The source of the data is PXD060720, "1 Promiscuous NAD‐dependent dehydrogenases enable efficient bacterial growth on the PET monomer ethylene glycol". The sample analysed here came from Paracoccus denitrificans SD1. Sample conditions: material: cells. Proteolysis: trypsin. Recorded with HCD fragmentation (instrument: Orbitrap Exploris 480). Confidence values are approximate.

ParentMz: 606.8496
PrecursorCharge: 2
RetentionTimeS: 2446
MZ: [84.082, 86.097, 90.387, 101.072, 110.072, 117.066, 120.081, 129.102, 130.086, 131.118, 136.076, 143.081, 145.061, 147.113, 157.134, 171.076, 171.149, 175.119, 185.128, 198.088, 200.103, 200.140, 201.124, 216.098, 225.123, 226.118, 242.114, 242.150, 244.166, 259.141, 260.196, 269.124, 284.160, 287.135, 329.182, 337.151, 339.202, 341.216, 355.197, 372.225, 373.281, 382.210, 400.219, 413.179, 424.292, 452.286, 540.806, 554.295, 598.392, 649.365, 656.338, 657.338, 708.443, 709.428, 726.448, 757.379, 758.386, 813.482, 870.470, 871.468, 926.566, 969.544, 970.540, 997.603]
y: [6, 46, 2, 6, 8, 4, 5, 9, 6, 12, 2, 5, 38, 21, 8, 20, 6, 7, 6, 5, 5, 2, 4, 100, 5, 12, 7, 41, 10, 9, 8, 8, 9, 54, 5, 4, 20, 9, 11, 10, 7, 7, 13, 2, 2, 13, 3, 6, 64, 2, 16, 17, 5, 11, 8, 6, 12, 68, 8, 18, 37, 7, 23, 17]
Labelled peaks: y1 +K = 147.113, y2 +I = 260.196, y3 +L = 373.281, y5 +PQ = 598.392, y6 +Q = 726.448, y7 +S = 813.482, y8 +L = 926.566, y9 +A = 997.603, b2 +SG = 145.061, b3 +A = 216.098, b4 +A = 287.135, b5 +L = 400.219, y1-H2O = 129.102, y1-NH3 = 130.086, y6-NH3 = 709.428, b3-H2O = 198.088, b4-H2O = 269.124, b5-H2O = 382.210, a2 = 117.066, a4 = 259.141, a5 = 372.225, int. AA = 143.081, int. AL-CO = 157.134, int. AL = 185.128, int. GAA = 200.103, int. LS = 201.124, int. QP = 226.118, int. LSQ = 329.182, int. PQL = 339.202, int. PQLI = 452.286, immonium K-NH3 = 84.082, immonium L/I = 86.097, immonium Q = 101.072
Sequence: SGAALSQPQLIK
ID confidence: almost certain, 99%
Modified residues: none; Elemental formula: C53H93N15O17; Theoretical neutral mass: 1211.6874 Da; Matched intensity: 69%; Order not shown by the fragments: S1-G2, P8-Q9
Likely also present: LQVLTPEGTPR (2+, m/z 605.84): y1 = 175.119, b2 = 242.150, b3 = 341.216, y6 = 656.338, y7 = 757.379, y8 = 870.470